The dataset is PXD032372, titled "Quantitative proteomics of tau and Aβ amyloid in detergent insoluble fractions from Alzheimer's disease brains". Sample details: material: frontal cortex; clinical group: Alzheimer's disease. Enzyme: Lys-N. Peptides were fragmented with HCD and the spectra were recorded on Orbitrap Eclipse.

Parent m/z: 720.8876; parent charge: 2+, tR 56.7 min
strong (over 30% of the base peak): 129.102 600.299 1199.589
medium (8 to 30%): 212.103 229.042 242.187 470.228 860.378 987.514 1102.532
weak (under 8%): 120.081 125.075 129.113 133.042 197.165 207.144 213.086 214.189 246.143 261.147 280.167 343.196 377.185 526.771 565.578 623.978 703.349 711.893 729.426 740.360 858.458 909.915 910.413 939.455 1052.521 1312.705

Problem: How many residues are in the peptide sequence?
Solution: Residues: 12.

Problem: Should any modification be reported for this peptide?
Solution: No, none to report.

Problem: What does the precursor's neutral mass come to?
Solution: 1439.761 Da, obtained as 2 × (m/z − 1.00728).

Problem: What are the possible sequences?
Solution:
1. KIPDEELRQALE 99%

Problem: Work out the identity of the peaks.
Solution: 129.11 Imm-R, 213.09 int. PD, 214.19 a2, 242.19 b2, 261.15 y2, 600.30 y10++, 711.89 prec-H2O++, 729.43 y6, 740.36 int. PDEELR, 858.46 y7, 987.51 y8, 1102.53 y9, 1199.59 y10